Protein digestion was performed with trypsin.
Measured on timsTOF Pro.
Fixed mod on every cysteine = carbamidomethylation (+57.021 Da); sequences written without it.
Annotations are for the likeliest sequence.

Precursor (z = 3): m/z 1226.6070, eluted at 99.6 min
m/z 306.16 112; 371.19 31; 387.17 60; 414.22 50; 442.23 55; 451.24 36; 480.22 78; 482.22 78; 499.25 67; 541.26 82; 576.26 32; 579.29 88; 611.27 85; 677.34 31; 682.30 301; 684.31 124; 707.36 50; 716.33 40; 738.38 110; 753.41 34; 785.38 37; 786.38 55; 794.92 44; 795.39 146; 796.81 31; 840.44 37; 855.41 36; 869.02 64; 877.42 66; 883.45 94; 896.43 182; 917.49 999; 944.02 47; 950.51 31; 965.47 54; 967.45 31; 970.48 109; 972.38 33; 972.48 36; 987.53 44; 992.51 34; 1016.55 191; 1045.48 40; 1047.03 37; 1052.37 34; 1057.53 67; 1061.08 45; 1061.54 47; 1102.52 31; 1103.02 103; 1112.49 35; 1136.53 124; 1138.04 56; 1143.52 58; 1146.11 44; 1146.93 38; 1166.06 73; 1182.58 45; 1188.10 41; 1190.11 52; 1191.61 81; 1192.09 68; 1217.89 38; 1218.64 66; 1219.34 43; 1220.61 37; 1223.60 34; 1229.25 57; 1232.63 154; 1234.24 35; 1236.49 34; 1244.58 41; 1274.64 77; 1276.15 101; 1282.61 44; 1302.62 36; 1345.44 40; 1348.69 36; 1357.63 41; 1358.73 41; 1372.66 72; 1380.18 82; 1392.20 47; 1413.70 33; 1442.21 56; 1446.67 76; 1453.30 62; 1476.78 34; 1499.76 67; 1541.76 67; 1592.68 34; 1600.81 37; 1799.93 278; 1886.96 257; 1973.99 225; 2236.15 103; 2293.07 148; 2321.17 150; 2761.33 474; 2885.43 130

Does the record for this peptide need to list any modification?
Yes; cyclisation to pyroglutamate on the N-terminus and oxidation on M10.

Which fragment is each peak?
306.16 -> y2 +MR | 480.22 -> y4 +SS | 579.29 -> y5 +V | 707.36 -> y6 +Q | 917.49 -> y8 +PL | 1016.55 -> y9 +V | 1232.63 -> y11 +SE | 738.38 -> y14 2+ +SGV | 794.92 -> y15 2+ +L | 1799.93 -> y17 +PN | 1886.96 -> y18 +S | 1973.99 -> y19 +S | 2321.17 -> y22 +SLF | 1274.64 -> y25 2+ +GLG | 1442.21 -> y28 2+ +TSM(ox) | 482.22 -> b4 | 611.27 -> b5 +E | 682.30 -> b6 +A | 795.39 -> b7 +L | 896.43 -> b8 +T | 1357.63 -> b13 | 2761.33 -> b27 | 965.47 -> b9-H2O | 1112.49 -> b10-H2O | 1282.61 -> b12-H2O | 1220.61 -> p-H2O 3+ | 371.19 -> int. ELQ

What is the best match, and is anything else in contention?
1. (pyro)-QELQEALTSM(ox)GLGSLFSSPNLSGVSEVPLQVSSMR (confidence 99%)

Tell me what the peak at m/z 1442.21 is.
m/z: 1442.21 | Ion: y28 2+ | Description: the last 28 residues (TSMGLGSLFSSPNLSGVSEVPLQVSSMR), charge 2+

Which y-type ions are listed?
y2, y4, y5, y6, y8, y9, y11, y14, y15, y17, y18, y19, y22, y25 and y28.

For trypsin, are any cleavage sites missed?
No missed cleavages.